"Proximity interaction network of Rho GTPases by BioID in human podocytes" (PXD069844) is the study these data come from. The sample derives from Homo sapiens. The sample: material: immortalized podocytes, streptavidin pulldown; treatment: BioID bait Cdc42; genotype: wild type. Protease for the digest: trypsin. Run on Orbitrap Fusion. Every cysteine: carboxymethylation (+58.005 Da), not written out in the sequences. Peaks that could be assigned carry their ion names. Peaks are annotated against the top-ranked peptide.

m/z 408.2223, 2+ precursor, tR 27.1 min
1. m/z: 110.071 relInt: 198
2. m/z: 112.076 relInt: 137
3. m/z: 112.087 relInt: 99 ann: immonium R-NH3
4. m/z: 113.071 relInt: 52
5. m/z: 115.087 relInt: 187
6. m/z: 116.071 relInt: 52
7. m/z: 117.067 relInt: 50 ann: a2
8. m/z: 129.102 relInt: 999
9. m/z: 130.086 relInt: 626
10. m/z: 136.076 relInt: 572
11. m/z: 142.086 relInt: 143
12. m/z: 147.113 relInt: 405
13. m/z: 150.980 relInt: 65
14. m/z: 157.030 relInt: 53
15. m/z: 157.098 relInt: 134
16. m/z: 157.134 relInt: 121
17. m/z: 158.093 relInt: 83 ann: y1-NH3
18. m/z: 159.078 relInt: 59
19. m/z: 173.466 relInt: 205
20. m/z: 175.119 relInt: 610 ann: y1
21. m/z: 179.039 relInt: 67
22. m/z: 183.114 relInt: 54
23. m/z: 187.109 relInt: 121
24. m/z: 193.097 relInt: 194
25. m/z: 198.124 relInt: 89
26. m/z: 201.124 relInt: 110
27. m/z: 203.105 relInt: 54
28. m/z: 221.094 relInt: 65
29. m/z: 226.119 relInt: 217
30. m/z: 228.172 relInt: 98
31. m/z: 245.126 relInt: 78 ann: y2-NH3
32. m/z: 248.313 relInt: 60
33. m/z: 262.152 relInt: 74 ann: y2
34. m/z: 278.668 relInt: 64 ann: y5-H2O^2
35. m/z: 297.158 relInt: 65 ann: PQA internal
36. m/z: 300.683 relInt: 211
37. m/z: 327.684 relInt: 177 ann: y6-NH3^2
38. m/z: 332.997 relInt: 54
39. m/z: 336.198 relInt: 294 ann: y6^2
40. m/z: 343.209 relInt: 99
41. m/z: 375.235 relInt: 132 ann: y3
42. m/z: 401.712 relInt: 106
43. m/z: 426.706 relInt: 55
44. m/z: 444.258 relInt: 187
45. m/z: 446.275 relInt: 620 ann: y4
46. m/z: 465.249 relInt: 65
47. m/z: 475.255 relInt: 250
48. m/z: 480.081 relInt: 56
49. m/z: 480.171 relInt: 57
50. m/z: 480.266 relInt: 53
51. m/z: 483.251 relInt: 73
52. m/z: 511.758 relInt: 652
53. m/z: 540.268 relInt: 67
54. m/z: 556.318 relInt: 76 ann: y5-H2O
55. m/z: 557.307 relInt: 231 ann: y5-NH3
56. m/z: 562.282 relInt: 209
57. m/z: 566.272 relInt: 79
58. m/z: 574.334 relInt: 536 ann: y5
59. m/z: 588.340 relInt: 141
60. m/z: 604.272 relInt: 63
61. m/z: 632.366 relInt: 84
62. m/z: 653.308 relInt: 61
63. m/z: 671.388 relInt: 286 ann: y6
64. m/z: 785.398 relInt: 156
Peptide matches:
#1 GSPQAISR (99%)
PTMs: none
Protein's organism: Homo sapiens
Neutral mass: 814.430 Da
Residues the ladder does not order: G1-S2